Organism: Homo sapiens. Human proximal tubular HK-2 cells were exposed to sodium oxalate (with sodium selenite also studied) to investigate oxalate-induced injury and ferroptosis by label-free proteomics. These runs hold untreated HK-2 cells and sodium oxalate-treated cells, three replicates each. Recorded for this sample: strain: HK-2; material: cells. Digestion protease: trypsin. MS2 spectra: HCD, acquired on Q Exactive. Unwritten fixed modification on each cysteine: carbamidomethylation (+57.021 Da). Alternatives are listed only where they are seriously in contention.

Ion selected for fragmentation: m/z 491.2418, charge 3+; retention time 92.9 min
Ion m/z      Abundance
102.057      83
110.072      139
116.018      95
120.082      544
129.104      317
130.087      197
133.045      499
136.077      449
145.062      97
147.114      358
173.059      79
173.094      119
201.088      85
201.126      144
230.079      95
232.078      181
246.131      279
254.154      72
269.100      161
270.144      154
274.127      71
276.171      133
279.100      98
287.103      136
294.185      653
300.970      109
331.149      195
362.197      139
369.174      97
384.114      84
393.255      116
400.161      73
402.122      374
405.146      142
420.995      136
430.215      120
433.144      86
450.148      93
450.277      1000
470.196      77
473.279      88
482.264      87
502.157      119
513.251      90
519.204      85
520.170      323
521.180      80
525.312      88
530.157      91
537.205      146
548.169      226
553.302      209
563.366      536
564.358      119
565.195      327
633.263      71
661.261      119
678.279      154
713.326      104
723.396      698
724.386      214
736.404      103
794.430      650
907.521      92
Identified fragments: y1 +K 147.11, y2 +F 294.19, y3 +V 393.26, b2 +SL 201.13, y1-H2O 129.10, y1-NH3 130.09, y2-H2O 276.17, immonium F 120.08, immonium C(cam) 133.05, immonium Y 136.08
ID: SLPGCSDYAQVFK (strong)
Formula: C65H98N16O21S
Calculated mass: 1470.6813 Da
Precursor error: +15.1 ppm
Share of listed intensity explained: 26%
Bonds covered: 4 of 12
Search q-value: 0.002
Protein's organism: Homo sapiens
Neutral mass: 1470.704 Da
Stretches of unproven order: S1-L2, P3-Q10